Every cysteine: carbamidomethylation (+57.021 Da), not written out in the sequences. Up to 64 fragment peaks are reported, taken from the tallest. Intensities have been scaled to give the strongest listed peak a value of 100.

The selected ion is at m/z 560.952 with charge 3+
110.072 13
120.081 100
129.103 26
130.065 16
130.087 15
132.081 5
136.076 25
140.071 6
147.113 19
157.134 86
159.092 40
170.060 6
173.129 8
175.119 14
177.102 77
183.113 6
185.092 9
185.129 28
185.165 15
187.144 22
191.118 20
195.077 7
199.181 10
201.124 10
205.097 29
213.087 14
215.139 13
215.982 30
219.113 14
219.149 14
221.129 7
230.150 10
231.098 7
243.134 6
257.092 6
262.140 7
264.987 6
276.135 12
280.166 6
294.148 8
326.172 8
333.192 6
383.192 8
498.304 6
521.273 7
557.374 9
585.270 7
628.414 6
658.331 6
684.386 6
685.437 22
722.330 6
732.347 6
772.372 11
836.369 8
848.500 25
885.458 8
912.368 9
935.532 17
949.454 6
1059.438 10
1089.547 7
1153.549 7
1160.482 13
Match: ALETLGFLNHYQM(+15.99)K, near certain, 98%
Modified residues: oxidation on M13; Formula: C76H117N19O22S; Matched intensity: 40%; Bonds covered: 8 of 13; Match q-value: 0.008; Source protein: Heterogeneous nuclear ribonucleoprotein L (HNRNPL, P14866); Protein positions: 555-568; Measured neutral mass: 1679.834 Da; Termini: one end was not made by the enzyme; Order not fixed by the main ion series: A1-L2, E3-L5, G6-F7, Y11-Q12
Assigned peaks: 147.113 -> y1+; 294.148 -> y2+; 585.270 -> y4+; 722.330 -> y5+; 836.369 -> y6+; 949.454 -> y7+; 1153.549 -> y9+; 185.129 -> b2+; 129.103 -> y1-H2O+; 130.087 -> y1-NH3+; 230.150 -> y2-CH4SO+; 521.273 -> y4-CH4SO+; 658.331 -> y5-CH4SO+; 772.372 -> y6-CH4SO+; 885.458 -> y7-CH4SO+; 1089.547 -> y9-CH4SO+; 157.134 -> a2+; 110.072 -> H immonium; 120.081 -> F immonium; 136.076 -> Y immonium

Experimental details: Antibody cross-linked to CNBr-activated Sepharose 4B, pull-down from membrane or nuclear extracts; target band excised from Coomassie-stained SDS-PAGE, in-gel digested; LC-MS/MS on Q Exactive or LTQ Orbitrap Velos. Sample conditions: material: SDS-PAGE gel band of immunoprecipitate; treatment: immunoprecipitation with monoclonal antibody; extract: antibody pull-down, in-gel digest. Proteolytic enzyme: trypsin. Fragment ions were generated by HCD.